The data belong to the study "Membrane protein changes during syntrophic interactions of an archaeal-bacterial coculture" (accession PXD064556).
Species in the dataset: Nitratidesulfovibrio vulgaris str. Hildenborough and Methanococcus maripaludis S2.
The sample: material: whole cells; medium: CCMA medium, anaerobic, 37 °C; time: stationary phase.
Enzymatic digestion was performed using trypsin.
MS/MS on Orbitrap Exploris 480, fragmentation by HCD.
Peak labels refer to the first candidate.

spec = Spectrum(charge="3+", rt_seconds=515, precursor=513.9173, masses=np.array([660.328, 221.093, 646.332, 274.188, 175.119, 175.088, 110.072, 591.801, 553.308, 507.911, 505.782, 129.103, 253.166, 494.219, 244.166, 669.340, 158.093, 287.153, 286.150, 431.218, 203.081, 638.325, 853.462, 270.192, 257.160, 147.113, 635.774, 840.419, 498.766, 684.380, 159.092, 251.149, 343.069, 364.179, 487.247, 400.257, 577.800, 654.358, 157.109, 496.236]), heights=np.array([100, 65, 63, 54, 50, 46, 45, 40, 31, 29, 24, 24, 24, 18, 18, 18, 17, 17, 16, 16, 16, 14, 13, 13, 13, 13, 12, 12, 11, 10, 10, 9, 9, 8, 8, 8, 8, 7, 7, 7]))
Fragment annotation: 221.093 [y1 +W(+15.99)], 494.219 [y8²⁺], 635.774 [y11²⁺ +PAD], 270.192 [b2 +LR], 553.308 [b5 +PAD], 654.358 [b6 +T], 840.419 [b8 +AD], 498.766 [b9²⁺ +R], 591.801 [b11²⁺ +EG], 660.328 [b12²⁺ +H], 203.081 [y1-H2O], 253.166 [b2-NH3], 175.119 [b3-H2O²⁺], 507.911 [precursor-H2O³⁺], 286.150 [internal RE], 110.072 [H immonium], 159.092 [W immonium]
Peptide call: LRPADTADREGHW(+15.99)
Match confidence: highly likely
Modifications: oxidation on W13
Elemental formula: C65H98N22O22
Theoretical neutral mass: 1538.7226 Da
Error: +4.8 ppm
Intensity explained: 54%
Bond coverage: 7 of 12
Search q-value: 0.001
From protein: MTH1175-like domain family protein (DVU_2108, Q72A89)
Protein positions: 107-119
Species: Nitratidesulfovibrio vulgaris
Residues the ladder does not order: L1-R2, P3-D5, A7-D8, E10-G11